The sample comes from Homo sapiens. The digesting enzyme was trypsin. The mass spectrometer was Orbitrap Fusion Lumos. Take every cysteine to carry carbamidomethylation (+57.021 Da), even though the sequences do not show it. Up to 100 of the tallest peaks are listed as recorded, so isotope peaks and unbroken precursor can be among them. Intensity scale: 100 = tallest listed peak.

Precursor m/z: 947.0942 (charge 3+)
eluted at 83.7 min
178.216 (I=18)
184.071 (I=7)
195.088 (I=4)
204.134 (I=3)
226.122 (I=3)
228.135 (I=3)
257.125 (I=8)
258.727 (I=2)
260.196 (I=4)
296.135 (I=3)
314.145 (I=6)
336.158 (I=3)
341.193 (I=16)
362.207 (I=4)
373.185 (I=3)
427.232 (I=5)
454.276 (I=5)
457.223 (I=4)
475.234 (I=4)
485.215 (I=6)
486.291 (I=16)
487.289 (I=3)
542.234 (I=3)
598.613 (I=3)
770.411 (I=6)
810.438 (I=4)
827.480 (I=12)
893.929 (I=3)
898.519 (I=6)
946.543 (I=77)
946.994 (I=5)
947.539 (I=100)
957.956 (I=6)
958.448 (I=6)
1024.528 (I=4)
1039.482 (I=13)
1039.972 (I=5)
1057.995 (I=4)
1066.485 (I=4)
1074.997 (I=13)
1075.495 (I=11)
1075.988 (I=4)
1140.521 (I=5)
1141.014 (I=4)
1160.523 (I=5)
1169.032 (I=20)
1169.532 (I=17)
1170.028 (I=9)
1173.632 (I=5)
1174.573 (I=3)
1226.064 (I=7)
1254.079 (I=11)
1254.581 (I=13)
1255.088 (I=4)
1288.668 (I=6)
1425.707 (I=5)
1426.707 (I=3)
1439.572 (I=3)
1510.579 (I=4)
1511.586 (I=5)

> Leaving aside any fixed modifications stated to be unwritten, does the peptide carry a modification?
No, none to report.

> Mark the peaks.
y2 (204.134); y3 (341.193); y4 (454.276); y7 (827.480); y8 (898.519); y10 (1173.632); y11 (1288.668); y12 (1425.707); y16 2+ (957.956); y17 2+ (1039.482); y18 2+ (1074.997); y19 2+ (1140.521); y20 2+ (1169.032); y22 2+ (1254.079); y18-NH3 2+ (1066.485); y20-NH3 2+ (1160.523); b3-H2O (184.071); b6-H2O (485.215); b7-H2O (542.234); internal-HG (195.088); internal-GLG (228.135); internal-PYLL (487.289); y18 2+ M+1 (1075.495); y18 2+ M+2 (1075.988); y19 2+ M+1 (1141.014); y20 2+ M+1 (1169.532); y20 2+ M+2 (1170.028); y22 2+ M+1 (1254.581); y22 2+ M+2 (1255.088); y12 M+1 (1426.707)

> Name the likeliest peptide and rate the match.
GSGMGLGMAYSNCQHDFQAPYLLHGK 0.99

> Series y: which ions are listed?
y2, y3, y4, y7, y8, y10, y11, y12, y16, y17, y18, y19, y20 and y22.